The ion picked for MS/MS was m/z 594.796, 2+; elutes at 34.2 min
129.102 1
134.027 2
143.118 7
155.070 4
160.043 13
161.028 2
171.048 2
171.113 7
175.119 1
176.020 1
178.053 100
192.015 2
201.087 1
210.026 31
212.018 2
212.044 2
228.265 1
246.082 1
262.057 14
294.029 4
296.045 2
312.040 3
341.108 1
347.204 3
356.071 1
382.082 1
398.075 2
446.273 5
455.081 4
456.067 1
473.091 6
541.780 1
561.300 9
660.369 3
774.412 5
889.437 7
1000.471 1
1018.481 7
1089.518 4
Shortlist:
- VAEDNVDVATR	secure
PTMs: none | Formula: C48H81N15O20 | Monoisotopic mass: 1187.5782 Da | Share of listed intensity explained: 23% | Bond coverage: 9 of 10 | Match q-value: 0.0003 | Order not fixed by the main ion series: A9-T10
Ion assignments: y5+ at 561.30, b2+ at 171.11, y8+ at 889.44, y9+ at 1018.48, a2+ at 143.12, y7+ at 774.41, y4+ at 446.27, y10+ at 1089.52, y3+ at 347.20, y6+ at 660.37, y1+ at 175.12, y9-H2O+ at 1000.47

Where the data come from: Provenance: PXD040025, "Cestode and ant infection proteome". Source species: Temnothorax nylanderi. The protease used was trypsin. Acquisition details: instrument Q Exactive HF, fragmentation HCD.